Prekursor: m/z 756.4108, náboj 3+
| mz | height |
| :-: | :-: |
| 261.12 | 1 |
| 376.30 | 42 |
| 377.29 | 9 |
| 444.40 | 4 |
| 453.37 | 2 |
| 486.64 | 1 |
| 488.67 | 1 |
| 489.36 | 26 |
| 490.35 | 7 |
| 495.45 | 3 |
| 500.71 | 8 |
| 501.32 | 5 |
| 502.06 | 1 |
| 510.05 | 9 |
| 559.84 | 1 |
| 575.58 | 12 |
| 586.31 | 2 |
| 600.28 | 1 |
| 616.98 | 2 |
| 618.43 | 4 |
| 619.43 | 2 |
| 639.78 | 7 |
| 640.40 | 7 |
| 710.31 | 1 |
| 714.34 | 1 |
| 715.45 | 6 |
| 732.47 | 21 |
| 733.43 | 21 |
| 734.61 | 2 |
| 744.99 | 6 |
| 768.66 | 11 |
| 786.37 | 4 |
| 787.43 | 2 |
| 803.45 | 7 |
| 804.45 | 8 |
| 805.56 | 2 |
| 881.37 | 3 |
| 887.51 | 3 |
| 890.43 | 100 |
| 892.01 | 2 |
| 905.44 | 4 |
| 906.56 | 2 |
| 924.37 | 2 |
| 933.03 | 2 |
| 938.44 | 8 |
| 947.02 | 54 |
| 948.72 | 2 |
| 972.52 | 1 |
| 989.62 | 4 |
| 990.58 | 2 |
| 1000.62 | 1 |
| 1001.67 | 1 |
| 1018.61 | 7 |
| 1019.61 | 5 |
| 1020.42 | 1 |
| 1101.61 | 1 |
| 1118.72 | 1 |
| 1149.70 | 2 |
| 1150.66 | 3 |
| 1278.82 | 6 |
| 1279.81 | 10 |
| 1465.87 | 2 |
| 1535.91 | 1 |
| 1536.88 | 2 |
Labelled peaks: y(1) at 376.30, y(2) at 489.36, y(3) at 618.43, y(4) at 732.47, y(5) at 803.45, y(6) at 989.62, y(6)++ at 495.45, b(4) at 586.31, b(5) at 733.43, b(6) at 804.45, b(8) at 1018.61, b(8)++ at 510.05, b(9) at 1149.70, b(9)++ at 575.58, b(10) at 1278.82, b(10)++ at 639.78, b(12)++ at 768.66, b(14)++ at 890.43, b(7)-H2O at 887.51, b(8)-H2O++ at 500.71, y(1) iso1 at 377.29, y(2) iso1 at 490.35, y(3) iso1 at 619.43, b(5) iso1 at 734.61, b(6) iso1 at 805.56, y(6) iso1 at 990.58, b(8) iso1 at 1019.61
ID: (tmt)-VEGAFATIMEWANEIK(tmt), probability 0.99
Chemical formula: C98[13C]8H165N21[15N]2O29S
Monoisotopic mass: 2266.2073 Da
Mass error: +1.4 ppm
Bond coverage: 11 of 15
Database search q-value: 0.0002
Protein match: Pyruvate, phosphate dikinase (PPDK, A0SNX6)
Location: 512-527
Taxon: Paratrimastix pyriformis
Precursor neutral mass: 2266.211 Da
Residues the ladder does not order: V1-A4, T7-I8

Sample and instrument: Material from Paratrimastix pyriformis was analysed. Sample conditions: material: cells; tmt channels: differential centrifugation subcellular fractions (LOPIT). Proteins were proteolysed with trypsin. The fragmentation method was CID, and the measurements were made on Orbitrap Fusion. Fragments were measured at unit resolution, so match them within 0.5 m/z.